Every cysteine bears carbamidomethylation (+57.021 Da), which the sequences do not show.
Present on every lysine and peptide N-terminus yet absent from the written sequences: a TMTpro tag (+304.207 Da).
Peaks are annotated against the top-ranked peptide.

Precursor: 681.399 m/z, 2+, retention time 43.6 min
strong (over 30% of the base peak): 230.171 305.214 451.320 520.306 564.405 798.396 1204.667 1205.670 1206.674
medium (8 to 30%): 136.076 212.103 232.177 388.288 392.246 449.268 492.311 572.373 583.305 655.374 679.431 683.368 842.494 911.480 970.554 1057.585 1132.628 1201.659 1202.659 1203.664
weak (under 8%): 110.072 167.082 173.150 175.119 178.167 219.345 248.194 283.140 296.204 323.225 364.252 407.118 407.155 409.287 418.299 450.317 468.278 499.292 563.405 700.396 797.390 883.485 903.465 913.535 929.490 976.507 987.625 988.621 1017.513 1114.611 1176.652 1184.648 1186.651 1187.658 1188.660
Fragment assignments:
y1	451.320
y2	564.405
y3	679.431
y4	842.494
y5	913.535
y6	970.554
b1	392.246
b2	449.268
b3	520.306
b4	683.368
b5	798.396
b6	911.480
a1	364.252
a3	492.311
a4	655.374
a6	883.485
GAYD internal	407.155
Y immonium	136.076
intact tag	305.214
ID: SGAYDLK
Posterior probability: 99%
Modified residues: only the fixed ones
Chemical formula: C49[13C]14H102N10[15N]4O18
Share of listed intensity explained: 50%
Observed mass: 1360.783 Da
Residues whose order the peaks leave open: none

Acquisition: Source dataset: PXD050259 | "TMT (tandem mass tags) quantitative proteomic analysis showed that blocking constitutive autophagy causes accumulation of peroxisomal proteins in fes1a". Organism of origin: Arabidopsis thaliana. The study asks how autophagy contributes to acquired thermotolerance in Arabidopsis lacking the HSP70 co-chaperone FES1a. atg7 and atg7 fes1a seedlings were heat-acclimated, exposed to lethal heat stress and allowed to recover for 24 h, with unstressed seedlings as controls, in three biological replicates. Proteomes were compared by TMT quantitative proteomics. The sample: material: seedlings; medium: MS solid medium. Digest: trypsin. Fragmentation by HCD; spectra measured on Q Exactive HF.